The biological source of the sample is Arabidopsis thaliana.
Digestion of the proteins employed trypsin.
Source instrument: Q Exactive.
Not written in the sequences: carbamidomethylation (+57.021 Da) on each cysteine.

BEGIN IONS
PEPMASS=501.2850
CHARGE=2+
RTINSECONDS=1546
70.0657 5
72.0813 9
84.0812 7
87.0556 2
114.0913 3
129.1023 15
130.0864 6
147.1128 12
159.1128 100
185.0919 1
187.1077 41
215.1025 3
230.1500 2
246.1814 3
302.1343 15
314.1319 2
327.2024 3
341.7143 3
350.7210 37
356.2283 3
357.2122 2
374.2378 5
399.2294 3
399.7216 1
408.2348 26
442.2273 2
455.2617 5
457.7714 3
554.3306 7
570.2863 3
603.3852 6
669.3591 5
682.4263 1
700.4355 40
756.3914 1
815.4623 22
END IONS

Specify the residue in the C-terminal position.
Lysine, K.

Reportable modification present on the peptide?
No.

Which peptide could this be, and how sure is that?
SVDPTKQVK
Est. probability: 0.99
Competing matches: -

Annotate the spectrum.
70.0657 is imm P, 72.0813 is imm V, 84.0812 is imm K-NH3, 129.1023 is y(1)-H2O+, 130.0864 is y(1)-NH3+, 147.1128 is y(1)+, 159.1128 is a(2)+, 187.1077 is b(2)+, 215.1025 is internal VD, 230.1500 is internal TK, 246.1814 is y(2)+, 302.1343 is b(3)+, 314.1319 is internal DPT, 327.2024 is internal PTK, 341.7143 is y(6)-H2O++, 350.7210 is y(6)++, 356.2283 is y(3)-H2O+, 357.2122 is y(3)-NH3+, 374.2378 is y(3)+, 399.2294 is y(7)-H2O++, 399.7216 is y(7)-NH3++, 408.2348 is y(7)++, 442.2273 is internal DPTK, 455.2617 is internal PTKQ, 457.7714 is y(8)++, 554.3306 is internal PTKQV, 603.3852 is y(5)+, 682.4263 is y(6)-H2O+, 700.4355 is y(6)+, 756.3914 is b(7)+, 815.4623 is y(7)+

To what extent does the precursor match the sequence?
Compared with the calculated m/z (501.2849), the error amounts to +0.1 ppm.

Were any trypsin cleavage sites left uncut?
The missed-cleavage count is 1, with no cut after K6.